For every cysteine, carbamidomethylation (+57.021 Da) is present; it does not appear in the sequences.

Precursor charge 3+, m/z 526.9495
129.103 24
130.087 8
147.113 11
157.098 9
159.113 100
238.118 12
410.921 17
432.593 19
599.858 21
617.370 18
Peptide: KQNGGVSSARNYGLK (confidence 60%); alternatively none of these (confidence 40%)
Assignments:
y1-H2O	129.103
y1-NH3	130.087
y1	147.113
internal-GV	157.098
y3(2+)	159.113

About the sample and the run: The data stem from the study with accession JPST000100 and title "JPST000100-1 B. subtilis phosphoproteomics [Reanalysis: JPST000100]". The analysed material came from Bacillus subtilis. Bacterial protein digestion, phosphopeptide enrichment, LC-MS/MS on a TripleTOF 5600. Conditions of this sample: extract: phosphopeptide enrichment. Proteolysis: trypsin. Spectrometer: TripleTOF 5600.